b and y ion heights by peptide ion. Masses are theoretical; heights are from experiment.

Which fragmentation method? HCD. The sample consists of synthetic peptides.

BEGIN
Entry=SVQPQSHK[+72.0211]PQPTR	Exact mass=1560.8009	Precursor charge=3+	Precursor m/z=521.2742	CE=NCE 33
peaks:
peak 175.119 I=88 y1+
peak 187.108 I=297 b2+
peak 276.167 I=15 y2+
peak 299.669 I=70 y5++
peak 315.166 I=92 b3+
peak 373.219 I=337 y3+
peak 399.727 I=22 y6++
peak 468.257 I=78 y7++
peak 501.278 I=50 y4+
peak 511.773 I=135 y8++
peak 575.802 I=79 y9++
peak 598.331 I=980 y5+
peak 624.328 I=999 y10++
peak 688.357 I=14 y11++
peak 798.447 I=272 y6+
peak 935.506 I=136 y7+
peak 1022.538 I=327 y8+
peak 1150.596 I=79 y9+
END

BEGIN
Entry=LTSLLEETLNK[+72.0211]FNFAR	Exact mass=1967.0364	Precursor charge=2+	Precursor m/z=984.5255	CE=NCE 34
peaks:
peak 175.119 I=269 y1+
peak 215.139 I=214 b2+
peak 246.156 I=108 y2+
peak 302.171 I=272 b3+
peak 393.224 I=147 y3+
peak 415.255 I=178 b4+
peak 507.267 I=284 y4+
peak 528.339 I=48 b5+
peak 654.336 I=323 y5+
peak 657.382 I=40 b6+
peak 854.452 I=266 y6+
peak 887.472 I=17 b8+
peak 968.495 I=702 y7+
peak 1081.579 I=479 y8+
peak 1182.627 I=783 y9+
peak 1311.669 I=805 y10+
peak 1440.712 I=999 y11+
peak 1553.796 I=492 y12+
peak 1666.880 I=60 y13+
peak 1753.912 I=82 y14+
END

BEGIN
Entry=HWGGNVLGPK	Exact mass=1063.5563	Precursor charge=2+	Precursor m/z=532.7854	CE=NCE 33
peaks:
peak 147.113 I=248 y1+
peak 244.166 I=293 y2+
peak 301.187 I=397 y3+
peak 324.146 I=478 b2+
peak 381.167 I=24 b3+
peak 414.271 I=229 y4+
peak 513.340 I=38 y5+
peak 552.231 I=70 b5+
peak 651.300 I=123 b6+
peak 684.404 I=57 y7+
peak 741.425 I=999 y8+
peak 764.384 I=59 b7+
peak 821.405 I=151 b8+
peak 927.505 I=802 y9+
END

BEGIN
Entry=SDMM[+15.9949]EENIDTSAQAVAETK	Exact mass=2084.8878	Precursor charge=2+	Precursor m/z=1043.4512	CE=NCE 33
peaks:
peak 147.113 I=163 y1+
peak 248.160 I=499 y2+
peak 334.107 I=539 b3+
peak 377.203 I=104 y3+
peak 448.240 I=999 y4+
peak 481.142 I=429 b4+
peak 547.309 I=485 y5+
peak 610.185 I=204 b5+
peak 618.346 I=395 y6+
peak 739.227 I=175 b6+
peak 746.404 I=137 y7+
peak 817.441 I=194 y8+
peak 904.473 I=235 y9+
peak 966.354 I=147 b8+
peak 1005.521 I=338 y10+
peak 1120.548 I=868 y11+
peak 1347.675 I=322 y13+
peak 1476.718 I=162 y14+
END

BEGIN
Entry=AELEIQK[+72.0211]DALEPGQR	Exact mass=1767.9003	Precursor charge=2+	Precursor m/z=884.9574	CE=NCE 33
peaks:
peak 175.119 I=95 y1+
peak 201.087 I=263 b2+
peak 303.178 I=16 y2+
peak 314.171 I=207 b3+
peak 360.199 I=18 y3+
peak 443.214 I=232 b4+
peak 457.252 I=999 y4+
peak 556.298 I=42 b5+
peak 586.294 I=213 y5+
peak 607.312 I=8 y10++
peak 684.356 I=21 b6+
peak 699.378 I=110 y6+
peak 770.416 I=214 y7+
peak 884.472 I=20 b7+
peak 885.442 I=363 y8+
peak 999.499 I=15 b8+
peak 1070.536 I=37 b9+
peak 1085.559 I=328 y9+
peak 1183.620 I=11 b10+
peak 1213.617 I=345 y10+
peak 1326.701 I=171 y11+
peak 1455.744 I=75 y12+
peak 1568.828 I=15 y13+
END

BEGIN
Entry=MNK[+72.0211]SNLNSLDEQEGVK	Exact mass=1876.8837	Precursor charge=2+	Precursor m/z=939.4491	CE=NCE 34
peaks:
peak 147.113 I=320 y1+
peak 246.091 I=130 b2+
peak 303.203 I=352 y3+
peak 432.245 I=300 y4+
peak 446.207 I=935 b3+
peak 533.239 I=137 b4+
peak 560.304 I=333 y5+
peak 689.346 I=490 y6+
peak 760.366 I=76 b6+
peak 804.373 I=544 y7+
peak 917.457 I=307 y8+
peak 1004.490 I=725 y9+
peak 1118.532 I=999 y10+
peak 1231.616 I=423 y11+
peak 1345.659 I=371 y12+
peak 1432.691 I=755 y13+
END

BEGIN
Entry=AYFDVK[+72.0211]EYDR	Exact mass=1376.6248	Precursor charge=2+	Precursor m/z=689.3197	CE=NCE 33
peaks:
peak 175.119 I=352 y1+
peak 235.108 I=505 b2+
peak 290.146 I=83 y2+
peak 382.176 I=41 b3+
peak 391.688 I=47 y5++
peak 441.222 I=93 y6++
peak 453.209 I=225 y3+
peak 497.203 I=112 b4+
peak 572.269 I=26 y8++
peak 582.252 I=397 y4+
peak 596.271 I=28 b5+
peak 782.368 I=896 y5+
peak 881.436 I=590 y6+
peak 996.463 I=999 y7+
peak 1143.532 I=977 y8+
END

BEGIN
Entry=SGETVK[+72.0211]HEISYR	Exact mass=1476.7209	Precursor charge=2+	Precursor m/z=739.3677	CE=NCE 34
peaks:
peak 175.119 I=999 y1+
peak 274.103 I=42 b3+
peak 338.182 I=107 y2+
peak 402.704 I=40 y6++
peak 425.214 I=81 y3+
peak 502.762 I=59 y7++
peak 667.341 I=100 y5+
peak 804.400 I=202 y6+
peak 1004.516 I=161 y7+
peak 1103.584 I=74 y8+
END

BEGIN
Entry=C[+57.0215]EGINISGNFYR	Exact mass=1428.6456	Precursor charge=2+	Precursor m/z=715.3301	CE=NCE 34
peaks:
peak 175.119 I=999 y1+
peak 290.081 I=267 b2+
peak 338.182 I=54 y2+
peak 347.102 I=597 b3+
peak 460.186 I=42 b4+
peak 542.283 I=70 y9++
peak 574.229 I=38 b5+
peak 656.315 I=61 y5+
peak 743.347 I=342 y6+
peak 856.431 I=106 y7+
peak 970.474 I=307 y8+
peak 1083.558 I=57 y9+
peak 1140.580 I=104 y10+
END

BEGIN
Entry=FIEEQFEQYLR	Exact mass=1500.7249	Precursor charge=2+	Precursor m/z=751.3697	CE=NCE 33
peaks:
peak 175.119 I=343 y1+
peak 261.160 I=295 b2+
peak 288.203 I=133 y2+
peak 390.202 I=80 b3+
peak 451.266 I=107 y3+
peak 519.245 I=33 b4+
peak 579.325 I=218 y4+
peak 708.367 I=304 y5+
peak 855.436 I=480 y6+
peak 983.495 I=372 y7+
peak 1112.537 I=510 y8+
peak 1214.536 I=39 b9+
peak 1241.580 I=999 y9+
peak 1354.664 I=69 y10+
END